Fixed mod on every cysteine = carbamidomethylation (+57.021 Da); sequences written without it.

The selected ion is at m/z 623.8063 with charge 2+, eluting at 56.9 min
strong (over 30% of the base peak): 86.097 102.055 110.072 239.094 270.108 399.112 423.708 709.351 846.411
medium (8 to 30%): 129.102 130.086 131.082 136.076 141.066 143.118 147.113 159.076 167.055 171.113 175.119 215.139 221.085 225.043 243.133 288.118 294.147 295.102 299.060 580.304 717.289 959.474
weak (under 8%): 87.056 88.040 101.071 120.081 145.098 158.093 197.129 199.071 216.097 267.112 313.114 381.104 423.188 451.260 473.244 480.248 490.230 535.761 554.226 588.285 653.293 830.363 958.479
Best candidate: ASELHEEIYR
Conf.: confident
Modifications: none; Elemental formula: C54H83N15O19; Error: -0.7 ppm; Share of listed intensity explained: 60%; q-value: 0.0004; Neutral mass: 1245.598 Da
Fragment ions:
86.097 imm(L/I)
102.055 imm(E)
110.072 imm(H)
131.082 a2
136.076 imm(Y)
141.066 b2-H2O
158.093 y1-NH3
159.076 b2
175.119 y1
215.139 internal EL-CO
243.133 internal EL
270.108 b3-H2O
288.118 b3
423.708 y6++
451.260 y3
480.248 y7++
535.761 y8-H2O++
580.304 y4
588.285 y9++
709.351 y5
846.411 y6

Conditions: The material is from Glycine max. Conditions of this sample: material: leaf; setting: growth chamber, vermiculite; time: 28 days after planting. Digestion protease: trypsin. MS/MS acquired on Q Exactive HF.